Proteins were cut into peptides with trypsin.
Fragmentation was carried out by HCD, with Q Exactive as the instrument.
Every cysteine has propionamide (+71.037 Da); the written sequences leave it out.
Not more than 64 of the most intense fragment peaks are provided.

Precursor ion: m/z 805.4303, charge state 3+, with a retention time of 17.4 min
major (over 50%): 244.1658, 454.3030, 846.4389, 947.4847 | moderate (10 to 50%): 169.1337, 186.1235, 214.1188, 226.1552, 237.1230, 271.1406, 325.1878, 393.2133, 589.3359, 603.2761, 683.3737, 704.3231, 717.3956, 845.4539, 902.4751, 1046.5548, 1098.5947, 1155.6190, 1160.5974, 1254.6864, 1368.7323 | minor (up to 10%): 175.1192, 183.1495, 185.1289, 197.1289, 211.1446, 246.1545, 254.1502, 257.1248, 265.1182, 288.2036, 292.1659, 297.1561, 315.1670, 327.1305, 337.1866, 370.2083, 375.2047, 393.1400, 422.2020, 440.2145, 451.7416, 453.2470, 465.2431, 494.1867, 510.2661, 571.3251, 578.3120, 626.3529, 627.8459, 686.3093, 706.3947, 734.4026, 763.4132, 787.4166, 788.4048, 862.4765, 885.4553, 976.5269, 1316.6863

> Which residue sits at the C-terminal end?
K = lysine.

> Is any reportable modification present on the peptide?
No reportable modification.

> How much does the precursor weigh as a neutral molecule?
2413.269 Da, calculated as (m/z − 1.00728) × 3.

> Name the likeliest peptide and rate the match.
KYTPVQQGPVGVNVTYGGDPIPK
Assignment confidence: very high, 99%

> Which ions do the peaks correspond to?
- y2, 244.1658
- y4, 454.3030
- y6, 626.3529
- y7, 683.3737
- y8, 846.4389
- y9, 947.4847
- y10, 1046.5548
- y11, 1160.5974
- y13, 1316.6863
- b2, 292.1659
- b3, 393.2133
- b5, 589.3359
- b6, 717.3956
- b7, 845.4539
- b8, 902.4751
- b8²⁺, 451.7416
- b10, 1098.5947
- b11, 1155.6190
- b11²⁺, 578.3120
- b12, 1254.6864
- b12²⁺, 627.8459
- b13, 1368.7323
- b14²⁺, 734.4026
- y2-H2O, 226.1552
- y9-H2O²⁺, 465.2431
- b3-H2O, 375.2047
- b4-NH3²⁺, 237.1230
- b5-H2O, 571.3251
- b8-NH3, 885.4553
- int(PV-CO), 169.1337
- int(PI-CO), 183.1495
- int(VN-CO), 186.1235
- int(PV), 197.1289
- int(PI), 211.1446
- int(VN), 214.1188
- int(GPV), 254.1502
- int(QQ), 257.1248
- int(YT), 265.1182
- int(GVN), 271.1406
- int(NVT-H2O), 297.1561
- int(NVT), 315.1670
- int(PVQ), 325.1878
- int(GGDP), 327.1305
- int(VGVN), 370.2083
- int(YGGD), 393.1400
- int(PVQQ), 453.2470
- int(PVQQG), 510.2661

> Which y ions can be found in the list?
y2, y4, y6, y7, y8, y9, y10, y11 and y13.

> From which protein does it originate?
Filamin-A (FLNA, P21333), residues 936 to 958.

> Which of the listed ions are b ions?
b2, b3, b5, b6, b7, b8, b10, b11, b12, b13 and b14.